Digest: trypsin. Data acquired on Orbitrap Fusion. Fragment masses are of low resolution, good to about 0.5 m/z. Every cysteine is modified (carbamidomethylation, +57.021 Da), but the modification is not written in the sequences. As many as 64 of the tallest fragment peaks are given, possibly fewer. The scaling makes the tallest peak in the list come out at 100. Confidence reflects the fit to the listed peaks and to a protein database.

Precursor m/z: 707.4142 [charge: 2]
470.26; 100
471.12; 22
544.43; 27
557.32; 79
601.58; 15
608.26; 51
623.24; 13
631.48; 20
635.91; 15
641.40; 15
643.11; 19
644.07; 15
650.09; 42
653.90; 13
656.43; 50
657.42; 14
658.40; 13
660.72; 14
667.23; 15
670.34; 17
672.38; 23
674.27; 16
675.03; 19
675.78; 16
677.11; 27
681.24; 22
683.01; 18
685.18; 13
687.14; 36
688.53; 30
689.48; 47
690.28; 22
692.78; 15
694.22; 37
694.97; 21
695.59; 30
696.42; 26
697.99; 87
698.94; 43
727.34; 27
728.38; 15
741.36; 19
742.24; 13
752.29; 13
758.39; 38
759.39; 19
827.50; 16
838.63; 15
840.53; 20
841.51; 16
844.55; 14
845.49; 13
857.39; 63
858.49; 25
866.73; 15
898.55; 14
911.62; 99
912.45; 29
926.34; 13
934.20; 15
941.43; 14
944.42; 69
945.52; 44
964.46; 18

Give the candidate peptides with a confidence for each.
AFNAVALAVSPVVR (prob. 0.99)

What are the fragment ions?
- y4, 470.26
- y4 isotope, 471.12
- y5, 557.32
- y6, 656.43
- y6 isotope, 657.42
- b7-17, 670.34
- b7, 687.14
- y7, 727.34
- y7 isotope, 728.38
- b8-17, 741.36
- b8, 758.39
- b8 isotope, 759.39
- y8, 840.53
- b9, 857.39
- b9 isotope, 858.49
- y9, 911.62
- y9 isotope, 912.45
- b10, 944.42
- b10 isotope, 945.52

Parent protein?
Zeta-carotene desaturase (KP509_37G066700, A0A8T2Q9I9), residues 222 to 235.

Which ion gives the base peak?
The ion y4 gives the peak at m/z 470.26; it corresponds to the last 4 residues (PVVR), charge 1+.